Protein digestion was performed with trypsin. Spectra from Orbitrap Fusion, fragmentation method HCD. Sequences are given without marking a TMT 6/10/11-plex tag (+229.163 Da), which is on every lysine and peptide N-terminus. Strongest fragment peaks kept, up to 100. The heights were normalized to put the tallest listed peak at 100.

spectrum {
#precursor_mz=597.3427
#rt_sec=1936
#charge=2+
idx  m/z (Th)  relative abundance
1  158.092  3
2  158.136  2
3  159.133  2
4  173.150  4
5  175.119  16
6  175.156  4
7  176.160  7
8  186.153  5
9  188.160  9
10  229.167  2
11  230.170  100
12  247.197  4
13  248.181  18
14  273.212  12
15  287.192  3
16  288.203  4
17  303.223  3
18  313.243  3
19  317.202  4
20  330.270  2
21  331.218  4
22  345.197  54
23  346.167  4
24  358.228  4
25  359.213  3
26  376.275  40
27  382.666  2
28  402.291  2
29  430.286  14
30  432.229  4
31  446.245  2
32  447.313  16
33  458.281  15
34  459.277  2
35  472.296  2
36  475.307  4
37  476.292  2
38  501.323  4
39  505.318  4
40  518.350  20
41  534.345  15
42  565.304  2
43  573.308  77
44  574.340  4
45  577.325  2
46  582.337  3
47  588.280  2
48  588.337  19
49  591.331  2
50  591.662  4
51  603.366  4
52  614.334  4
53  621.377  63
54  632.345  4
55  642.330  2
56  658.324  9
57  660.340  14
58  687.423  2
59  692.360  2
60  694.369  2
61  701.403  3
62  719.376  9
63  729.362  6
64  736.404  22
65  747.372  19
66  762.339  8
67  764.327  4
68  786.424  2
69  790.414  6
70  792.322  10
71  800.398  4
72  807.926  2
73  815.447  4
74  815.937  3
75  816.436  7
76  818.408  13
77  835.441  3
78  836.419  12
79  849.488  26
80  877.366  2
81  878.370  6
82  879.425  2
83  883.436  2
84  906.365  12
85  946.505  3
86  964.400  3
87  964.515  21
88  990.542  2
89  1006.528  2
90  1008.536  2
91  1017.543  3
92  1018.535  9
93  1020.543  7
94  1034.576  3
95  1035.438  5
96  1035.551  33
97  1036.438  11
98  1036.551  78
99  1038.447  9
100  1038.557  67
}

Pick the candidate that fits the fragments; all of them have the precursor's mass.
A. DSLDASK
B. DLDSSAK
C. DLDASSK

B (DLDSSAK).

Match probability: 99%
Marked peaks: {"376.28": "y1", "447.31": "y2", "534.35": "y3", "621.38": "y4", "736.40": "y5", "849.49": "y6", "345.20": "b1", "458.28": "b2", "573.31": "b3", "660.34": "b4", "747.37": "b5", "818.41": "b6", "603.37": "y4-H2O", "719.38": "y5-NH3", "642.33": "b4-H2O", "729.36": "b5-H2O", "800.40": "b6-H2O", "317.20": "a1", "430.29": "a2", "632.35": "a4", "790.41": "a6", "588.34": "prec-H2O++", "230.17": "whole tag"}